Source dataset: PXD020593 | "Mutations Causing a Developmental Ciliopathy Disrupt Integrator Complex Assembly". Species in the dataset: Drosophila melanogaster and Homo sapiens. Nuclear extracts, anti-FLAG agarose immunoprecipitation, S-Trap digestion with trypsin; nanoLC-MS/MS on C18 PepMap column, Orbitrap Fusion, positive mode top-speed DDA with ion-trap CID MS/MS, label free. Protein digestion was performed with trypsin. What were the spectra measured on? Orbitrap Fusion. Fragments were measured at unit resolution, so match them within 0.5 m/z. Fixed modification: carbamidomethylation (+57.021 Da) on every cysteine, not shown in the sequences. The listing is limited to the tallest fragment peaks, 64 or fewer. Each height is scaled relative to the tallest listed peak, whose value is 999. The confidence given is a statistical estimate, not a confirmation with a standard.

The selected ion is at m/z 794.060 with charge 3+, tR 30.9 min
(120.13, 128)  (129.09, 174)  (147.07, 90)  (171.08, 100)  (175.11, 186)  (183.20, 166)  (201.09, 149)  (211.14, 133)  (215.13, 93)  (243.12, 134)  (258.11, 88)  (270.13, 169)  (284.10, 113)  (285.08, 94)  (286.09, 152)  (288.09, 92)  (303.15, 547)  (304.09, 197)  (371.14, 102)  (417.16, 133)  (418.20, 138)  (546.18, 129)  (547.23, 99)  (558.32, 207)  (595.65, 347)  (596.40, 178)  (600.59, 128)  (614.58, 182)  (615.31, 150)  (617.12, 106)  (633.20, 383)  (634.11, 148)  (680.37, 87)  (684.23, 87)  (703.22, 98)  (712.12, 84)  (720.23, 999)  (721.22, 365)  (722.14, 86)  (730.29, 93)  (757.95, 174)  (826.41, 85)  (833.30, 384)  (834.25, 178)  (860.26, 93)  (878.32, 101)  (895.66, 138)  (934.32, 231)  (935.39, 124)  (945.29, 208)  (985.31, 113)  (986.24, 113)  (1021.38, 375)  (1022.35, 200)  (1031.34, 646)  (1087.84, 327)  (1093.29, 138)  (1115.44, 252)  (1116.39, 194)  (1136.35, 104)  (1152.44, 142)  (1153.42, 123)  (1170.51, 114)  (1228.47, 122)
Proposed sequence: SSLEAELKQELMSTLSSQDQR
Chance of being right: 99%
Modified residues: none
Elemental formula: C97H166N28O39S
Monoisotopic mass: 2379.1588 Da
Backbone bonds with an ion: 15 of 20
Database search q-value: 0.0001
Neutral mass: 2379.158 Da
Stretches of unproven order: S1-L3, A5-E6, K8-E10
Peak identities:
- 147.07: a2+
- 175.11: y1+
- 270.13: b3-H2O+
- 286.09: y2-NH3+
- 288.09: b3+
- 303.15: y2+
- 417.16: b4+
- 418.20: y3+
- 546.18: y4+
- 558.32: b10++
- 617.12: b6+
- 633.20: y5+
- 634.11: y5+ M+1
- 680.37: b12++
- 703.22: y6-NH3+
- 720.23: y6+
- 721.22: y6+ M+1
- 730.29: b7+
- 833.30: y7+
- 834.25: y7+ M+1
- 934.32: y8+
- 935.39: y8+ M+1
- 1021.38: y9+
- 1022.35: y9+ M+1
- 1115.44: b10+
- 1116.39: b10+ M+1
- 1152.44: y10+
- 1153.42: y10+ M+1
- 1228.47: b11+